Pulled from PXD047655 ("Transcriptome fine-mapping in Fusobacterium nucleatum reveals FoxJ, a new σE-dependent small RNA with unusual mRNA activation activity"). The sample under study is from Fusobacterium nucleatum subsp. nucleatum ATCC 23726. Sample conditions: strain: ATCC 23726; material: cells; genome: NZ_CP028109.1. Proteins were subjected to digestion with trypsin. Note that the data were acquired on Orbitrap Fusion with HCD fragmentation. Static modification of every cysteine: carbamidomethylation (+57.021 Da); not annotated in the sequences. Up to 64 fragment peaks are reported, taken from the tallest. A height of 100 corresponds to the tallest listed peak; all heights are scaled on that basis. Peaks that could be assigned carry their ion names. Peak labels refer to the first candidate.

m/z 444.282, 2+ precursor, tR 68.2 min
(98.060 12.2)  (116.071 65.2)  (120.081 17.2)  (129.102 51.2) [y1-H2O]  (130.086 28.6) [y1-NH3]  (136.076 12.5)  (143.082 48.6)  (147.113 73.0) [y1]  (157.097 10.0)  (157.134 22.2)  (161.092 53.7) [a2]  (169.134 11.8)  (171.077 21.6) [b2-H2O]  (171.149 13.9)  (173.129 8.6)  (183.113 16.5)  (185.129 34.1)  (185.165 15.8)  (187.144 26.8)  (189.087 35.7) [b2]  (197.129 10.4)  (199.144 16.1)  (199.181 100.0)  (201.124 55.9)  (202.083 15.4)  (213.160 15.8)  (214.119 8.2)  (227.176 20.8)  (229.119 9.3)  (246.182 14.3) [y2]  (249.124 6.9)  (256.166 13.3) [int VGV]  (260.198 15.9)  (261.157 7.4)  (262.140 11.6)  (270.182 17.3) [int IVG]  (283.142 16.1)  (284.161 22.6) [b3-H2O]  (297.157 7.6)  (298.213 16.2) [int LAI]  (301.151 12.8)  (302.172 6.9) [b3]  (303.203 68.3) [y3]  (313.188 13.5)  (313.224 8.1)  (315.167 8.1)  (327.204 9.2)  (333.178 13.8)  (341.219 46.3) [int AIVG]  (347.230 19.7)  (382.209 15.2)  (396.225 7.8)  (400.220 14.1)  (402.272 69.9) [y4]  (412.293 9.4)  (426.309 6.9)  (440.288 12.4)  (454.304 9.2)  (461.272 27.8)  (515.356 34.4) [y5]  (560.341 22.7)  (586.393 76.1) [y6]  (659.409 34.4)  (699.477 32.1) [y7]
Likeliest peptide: STLAIVGVK
Conf.: high
Next best: nothing close
Formula: C40H74N10O12
Bond coverage: 7 of 8
Species: Fusobacterium nucleatum
Neutral mass: 886.549 Da
Further peaks fit a co-eluting peptide: LIVVNSLK [z=2] - b2 227.176, y2 260.198, y3 347.230, y4 461.272, y5 560.341, y6 659.409